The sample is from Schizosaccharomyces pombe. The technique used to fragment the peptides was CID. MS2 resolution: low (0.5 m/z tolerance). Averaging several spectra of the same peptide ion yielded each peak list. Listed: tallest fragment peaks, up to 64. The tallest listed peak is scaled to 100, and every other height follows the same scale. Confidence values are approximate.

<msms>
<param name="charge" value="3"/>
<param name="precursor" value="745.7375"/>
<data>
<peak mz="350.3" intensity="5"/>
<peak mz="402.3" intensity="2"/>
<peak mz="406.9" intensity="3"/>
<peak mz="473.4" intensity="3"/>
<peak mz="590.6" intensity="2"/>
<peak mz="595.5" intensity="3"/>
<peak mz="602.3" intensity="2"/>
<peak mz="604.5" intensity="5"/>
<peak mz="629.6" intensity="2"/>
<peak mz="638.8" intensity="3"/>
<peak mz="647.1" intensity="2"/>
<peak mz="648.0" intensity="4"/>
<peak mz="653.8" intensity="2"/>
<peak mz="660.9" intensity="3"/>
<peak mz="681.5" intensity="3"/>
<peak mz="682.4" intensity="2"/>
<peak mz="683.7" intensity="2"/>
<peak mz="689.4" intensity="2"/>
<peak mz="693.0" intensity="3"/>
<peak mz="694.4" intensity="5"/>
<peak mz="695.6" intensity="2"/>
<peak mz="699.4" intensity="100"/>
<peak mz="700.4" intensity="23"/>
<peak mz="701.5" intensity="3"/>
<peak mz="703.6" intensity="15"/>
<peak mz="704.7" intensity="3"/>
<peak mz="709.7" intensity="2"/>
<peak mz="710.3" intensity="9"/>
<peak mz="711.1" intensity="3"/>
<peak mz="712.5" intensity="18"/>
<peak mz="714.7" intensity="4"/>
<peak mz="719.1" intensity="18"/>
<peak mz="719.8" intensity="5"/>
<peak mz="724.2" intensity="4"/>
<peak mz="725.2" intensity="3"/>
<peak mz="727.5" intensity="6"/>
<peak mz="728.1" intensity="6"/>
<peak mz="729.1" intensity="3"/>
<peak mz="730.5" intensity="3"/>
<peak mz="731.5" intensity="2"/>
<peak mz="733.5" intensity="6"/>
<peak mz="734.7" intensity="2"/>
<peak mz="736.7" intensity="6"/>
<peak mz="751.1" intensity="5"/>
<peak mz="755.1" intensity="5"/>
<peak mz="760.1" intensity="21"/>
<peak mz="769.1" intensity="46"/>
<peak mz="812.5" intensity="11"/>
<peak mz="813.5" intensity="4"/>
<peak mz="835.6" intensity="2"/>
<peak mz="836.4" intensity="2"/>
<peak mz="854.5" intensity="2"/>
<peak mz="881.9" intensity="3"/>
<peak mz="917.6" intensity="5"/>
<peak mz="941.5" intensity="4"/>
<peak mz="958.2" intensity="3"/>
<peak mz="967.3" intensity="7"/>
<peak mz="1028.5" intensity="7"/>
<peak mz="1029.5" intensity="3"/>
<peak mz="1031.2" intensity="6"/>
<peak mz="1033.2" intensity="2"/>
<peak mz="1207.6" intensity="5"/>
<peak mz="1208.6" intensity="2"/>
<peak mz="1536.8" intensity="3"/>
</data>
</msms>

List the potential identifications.
LGSLLHLTSEGVSELPEAVQR [confident, 99%]

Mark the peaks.
699.4 y(6), 769.1 b(15)++, 700.4 y(6) isotope, 760.1 b(15)-H2O++, 712.5 b(14)++, 703.6 b(14)-H2O++, 812.5 y(7), 967.3 b(19)++, 1028.5 y(9), 1031.2 b(20)++, 604.5 b(12)++, 917.6 b(18)++, 1207.6 b(12), 941.5 y(8), 648.0 b(13)++, 813.5 y(7) isotope, 1536.8 b(15), 473.4 y(4), 881.9 b(17)++, 1029.5 y(9) isotope, 1208.6 b(12) isotope, 602.3 y(5), 402.3 y(3), 835.6 b(8)

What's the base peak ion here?
m/z 699.4: y(6), the last 6 residues (PEAVQR), charge 1+.